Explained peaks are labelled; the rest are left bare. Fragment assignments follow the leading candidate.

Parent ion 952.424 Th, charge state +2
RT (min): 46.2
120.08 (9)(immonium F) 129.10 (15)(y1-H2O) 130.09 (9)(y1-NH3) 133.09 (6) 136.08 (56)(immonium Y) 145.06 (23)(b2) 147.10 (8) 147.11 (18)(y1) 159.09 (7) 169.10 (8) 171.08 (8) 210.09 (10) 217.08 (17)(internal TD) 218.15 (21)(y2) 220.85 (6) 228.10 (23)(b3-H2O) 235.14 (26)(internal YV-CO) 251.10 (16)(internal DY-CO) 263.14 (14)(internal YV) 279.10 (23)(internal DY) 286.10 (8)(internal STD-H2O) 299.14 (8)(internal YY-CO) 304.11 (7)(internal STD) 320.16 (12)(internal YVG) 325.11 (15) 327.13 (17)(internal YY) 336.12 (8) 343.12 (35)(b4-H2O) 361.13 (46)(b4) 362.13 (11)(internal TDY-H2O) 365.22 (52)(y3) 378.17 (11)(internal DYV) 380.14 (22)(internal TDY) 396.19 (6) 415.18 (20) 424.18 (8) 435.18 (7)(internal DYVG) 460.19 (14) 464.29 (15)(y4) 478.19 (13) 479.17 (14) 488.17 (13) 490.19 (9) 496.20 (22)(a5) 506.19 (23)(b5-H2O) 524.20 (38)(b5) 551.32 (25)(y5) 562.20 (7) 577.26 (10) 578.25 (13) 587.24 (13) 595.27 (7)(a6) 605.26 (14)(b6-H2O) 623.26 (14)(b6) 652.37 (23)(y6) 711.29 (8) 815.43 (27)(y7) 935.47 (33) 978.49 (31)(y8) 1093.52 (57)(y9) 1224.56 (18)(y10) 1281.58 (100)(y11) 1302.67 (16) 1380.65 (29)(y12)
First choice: GSTDYVGMN(+0.98)YYTSVFAK [firm]
Modified residues: deamidation on N9 | Chemical formula: C86H122N18O29S | Calculated monoisotopic mass: 1902.8346 Da | Observed mass: 1902.833 Da | Order not fixed by the main ion series: G1-S2, T3-D4

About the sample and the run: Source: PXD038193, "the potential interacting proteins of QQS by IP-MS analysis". The sample material stems from Arabidopsis thaliana. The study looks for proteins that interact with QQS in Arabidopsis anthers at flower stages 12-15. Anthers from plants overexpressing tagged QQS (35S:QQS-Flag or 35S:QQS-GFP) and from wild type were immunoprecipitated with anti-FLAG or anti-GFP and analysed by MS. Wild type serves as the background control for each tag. Experimental condition: material: anthers; time: flower stage 12-15; genotype: QQS overexpression (35S:QQS-GFP); extract: anti-GFP immunoprecipitation. The digestion used trypsin. The spectra come from LTQ, and fragmentation was by HCD.